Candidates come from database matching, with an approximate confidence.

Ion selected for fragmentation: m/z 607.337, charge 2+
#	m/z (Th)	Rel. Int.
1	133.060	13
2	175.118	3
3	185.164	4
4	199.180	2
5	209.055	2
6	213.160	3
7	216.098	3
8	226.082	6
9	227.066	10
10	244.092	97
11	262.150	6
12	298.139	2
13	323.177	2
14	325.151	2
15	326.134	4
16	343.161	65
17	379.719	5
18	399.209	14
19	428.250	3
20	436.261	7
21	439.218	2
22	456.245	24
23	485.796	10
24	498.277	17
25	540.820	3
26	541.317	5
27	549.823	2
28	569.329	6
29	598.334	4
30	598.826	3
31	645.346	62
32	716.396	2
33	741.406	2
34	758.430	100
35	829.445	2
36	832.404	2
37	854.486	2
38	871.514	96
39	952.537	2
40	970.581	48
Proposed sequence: DQVIIFVHSR [near certain, 99%]
Mods: none | Chemical formula: C55H88N16O15 | Monoisotopic mass: 1212.6615 Da | Bonds covered: 9 of 9 | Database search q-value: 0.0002 | Neutral mass: 1212.659 Da
Interpreted peaks: 758.430 is y6, 244.092 is b2, 871.514 is y7, 343.161 is b3, 645.346 is y5, 970.581 is y8, 456.245 is b4, 498.277 is y4, 399.209 is y3, 485.796 is y8²⁺, 227.066 is b2-NH3, 436.261 is y7²⁺, 262.150 is y2, 226.082 is b2-H2O, 569.329 is b5, 379.719 is y6²⁺, 326.134 is b3-NH3, 598.334 is prec-H2O²⁺, 185.164 is VI-CO internal, 428.250 is a4, 175.118 is y1, 598.826 is prec-NH3²⁺, 540.820 is y9-H2O²⁺, 216.098 is a2, 213.160 is VI internal, 741.406 is y6-NH3, 716.396 is b6, 325.151 is b3-H2O, 549.823 is y9²⁺, 323.177 is y5²⁺, 439.218 is b4-NH3, 854.486 is y7-NH3

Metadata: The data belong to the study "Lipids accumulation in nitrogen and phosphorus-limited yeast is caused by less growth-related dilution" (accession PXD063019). The study's record names Yarrowia lipolytica and Rhodotorula toruloides. The sample: strain: IFO0880; material: cells; method: label-free data-dependent acquisition, Orbitrap Fusion Lumos. Enzymatic digestion was performed using trypsin. Fragmentation method: HCD.